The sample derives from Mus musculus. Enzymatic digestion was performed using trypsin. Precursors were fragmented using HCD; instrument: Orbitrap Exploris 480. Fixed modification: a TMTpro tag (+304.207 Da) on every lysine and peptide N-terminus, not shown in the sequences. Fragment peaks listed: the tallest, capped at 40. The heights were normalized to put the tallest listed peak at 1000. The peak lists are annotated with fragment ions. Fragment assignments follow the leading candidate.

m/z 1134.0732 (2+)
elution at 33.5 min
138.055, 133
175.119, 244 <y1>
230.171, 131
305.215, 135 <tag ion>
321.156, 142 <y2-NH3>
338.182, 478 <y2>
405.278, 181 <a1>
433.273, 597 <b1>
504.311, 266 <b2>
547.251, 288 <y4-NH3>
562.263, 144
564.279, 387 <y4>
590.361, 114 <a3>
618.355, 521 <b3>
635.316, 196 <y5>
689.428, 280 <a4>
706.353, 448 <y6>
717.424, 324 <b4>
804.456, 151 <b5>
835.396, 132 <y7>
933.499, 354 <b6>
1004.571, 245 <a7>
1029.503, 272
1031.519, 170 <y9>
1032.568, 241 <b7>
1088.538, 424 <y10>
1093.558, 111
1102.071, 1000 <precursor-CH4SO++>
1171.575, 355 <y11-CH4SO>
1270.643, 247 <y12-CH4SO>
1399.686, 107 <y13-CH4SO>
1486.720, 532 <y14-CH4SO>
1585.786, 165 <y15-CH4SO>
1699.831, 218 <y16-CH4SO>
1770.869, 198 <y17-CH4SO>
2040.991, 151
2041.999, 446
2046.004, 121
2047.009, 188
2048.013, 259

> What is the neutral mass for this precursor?
2266.132 Da, the result of (m/z minus 1.00728) times 2.

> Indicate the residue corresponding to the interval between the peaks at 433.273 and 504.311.
Delta = 71.038; match: alanine (A) (residue mass 71.037).

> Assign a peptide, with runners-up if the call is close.
QANVSEVM[+15.9949]GPVEAAPEYR
Probability: 0.99